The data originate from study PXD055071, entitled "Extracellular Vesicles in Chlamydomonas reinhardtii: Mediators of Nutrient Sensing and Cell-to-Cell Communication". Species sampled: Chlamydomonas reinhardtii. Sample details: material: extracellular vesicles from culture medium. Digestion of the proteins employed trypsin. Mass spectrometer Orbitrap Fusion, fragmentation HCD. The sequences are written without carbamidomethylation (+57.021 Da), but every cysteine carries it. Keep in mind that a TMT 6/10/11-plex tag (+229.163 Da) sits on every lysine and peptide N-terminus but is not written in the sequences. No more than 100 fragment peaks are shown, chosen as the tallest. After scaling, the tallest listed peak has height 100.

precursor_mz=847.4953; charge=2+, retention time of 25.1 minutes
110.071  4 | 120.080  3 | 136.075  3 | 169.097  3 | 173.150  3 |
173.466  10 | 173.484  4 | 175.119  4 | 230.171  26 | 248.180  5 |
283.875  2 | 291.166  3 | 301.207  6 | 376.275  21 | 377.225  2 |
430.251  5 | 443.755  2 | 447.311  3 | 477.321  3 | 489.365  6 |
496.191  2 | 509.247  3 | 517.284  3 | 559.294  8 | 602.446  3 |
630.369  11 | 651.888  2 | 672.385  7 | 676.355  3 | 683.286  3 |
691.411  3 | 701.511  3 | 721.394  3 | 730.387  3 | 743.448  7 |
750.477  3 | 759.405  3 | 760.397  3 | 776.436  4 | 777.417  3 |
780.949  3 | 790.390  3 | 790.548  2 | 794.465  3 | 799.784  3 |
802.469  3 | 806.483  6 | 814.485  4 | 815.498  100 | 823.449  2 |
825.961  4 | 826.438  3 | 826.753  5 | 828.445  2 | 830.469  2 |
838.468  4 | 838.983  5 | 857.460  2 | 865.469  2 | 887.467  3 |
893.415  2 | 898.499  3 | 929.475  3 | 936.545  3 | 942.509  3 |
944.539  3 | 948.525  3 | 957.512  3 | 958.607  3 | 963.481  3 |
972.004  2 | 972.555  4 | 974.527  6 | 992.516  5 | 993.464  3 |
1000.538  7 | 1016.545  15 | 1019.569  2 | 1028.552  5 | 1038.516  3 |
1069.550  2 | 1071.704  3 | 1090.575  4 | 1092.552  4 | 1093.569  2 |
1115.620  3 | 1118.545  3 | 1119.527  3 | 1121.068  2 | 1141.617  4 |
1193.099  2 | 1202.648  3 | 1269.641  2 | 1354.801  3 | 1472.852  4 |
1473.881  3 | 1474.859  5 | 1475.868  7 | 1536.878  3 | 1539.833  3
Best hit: AEEISSM(ox)VLIK (confidence 90%)
PTMs: oxidation on M7 | Precursor error: +1.4 ppm | Bonds covered: 9 of 10 | Observed mass: 1692.976 Da | Order taken from the database: S6-M7
Identified fragments: y1 = 376.275, y2 = 489.365, y3 = 602.446, y4 = 701.511, b1 = 301.207, b2 = 430.251, b3 = 559.294, b4 = 672.385, b5 = 759.405, b7 = 993.464, b8 = 1092.552, y8-CH4SO = 1071.704, b6-H2O = 828.445, b7-CH4SO = 929.475, b8-CH4SO = 1028.552, precursor-CH4SO++ = 815.498, precursor-NH3++ = 838.983, tag ion = 230.171